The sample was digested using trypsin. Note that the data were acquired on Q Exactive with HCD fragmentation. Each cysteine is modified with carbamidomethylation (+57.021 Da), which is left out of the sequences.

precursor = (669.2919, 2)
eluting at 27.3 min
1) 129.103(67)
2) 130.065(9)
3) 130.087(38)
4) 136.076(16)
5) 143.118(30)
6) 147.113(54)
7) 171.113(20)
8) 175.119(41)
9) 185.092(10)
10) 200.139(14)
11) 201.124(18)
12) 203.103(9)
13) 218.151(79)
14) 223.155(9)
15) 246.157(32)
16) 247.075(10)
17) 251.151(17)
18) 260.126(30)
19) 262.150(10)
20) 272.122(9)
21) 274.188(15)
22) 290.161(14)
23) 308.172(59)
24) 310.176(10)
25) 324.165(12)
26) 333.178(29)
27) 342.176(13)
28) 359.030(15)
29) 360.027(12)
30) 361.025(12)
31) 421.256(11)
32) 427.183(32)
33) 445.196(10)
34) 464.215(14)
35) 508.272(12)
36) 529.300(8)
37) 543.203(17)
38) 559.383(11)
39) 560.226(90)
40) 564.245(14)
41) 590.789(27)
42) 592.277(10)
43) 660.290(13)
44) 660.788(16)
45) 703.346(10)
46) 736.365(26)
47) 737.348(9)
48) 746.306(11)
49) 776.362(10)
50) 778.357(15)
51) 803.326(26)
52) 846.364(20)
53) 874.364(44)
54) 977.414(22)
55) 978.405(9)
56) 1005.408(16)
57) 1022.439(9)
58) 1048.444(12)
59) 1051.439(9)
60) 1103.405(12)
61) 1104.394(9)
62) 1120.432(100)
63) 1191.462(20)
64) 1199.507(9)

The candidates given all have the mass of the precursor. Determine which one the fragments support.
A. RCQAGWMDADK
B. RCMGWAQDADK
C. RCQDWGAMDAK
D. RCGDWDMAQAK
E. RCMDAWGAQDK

Which one? C, RCQDWGAMDAK. The counts of b and y ions that match are 5 for A, 4 for B, 14 for C, 4 for D and 2 for E.

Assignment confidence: near certain, 99%
Fragment assignments: 129.103 -> y1-H2O, 130.087 -> y1-NH3, 147.113 -> y1, 200.139 -> y2-H2O, 201.124 -> y2-NH3, 218.151 -> y2, 247.075 -> MD internal, 333.178 -> y3, 445.196 -> b3, 464.215 -> y4, 543.203 -> b4-NH3, 560.226 -> b4, 592.277 -> y6, 660.290 -> p-H2O++, 660.788 -> p-H2O++ M+1, 746.306 -> b5, 778.357 -> y7, 803.326 -> b6, 846.364 -> a7, 874.364 -> b7, 977.414 -> a8, 1005.408 -> b8, 1103.405 -> b9-NH3, 1120.432 -> b9, 1191.462 -> b10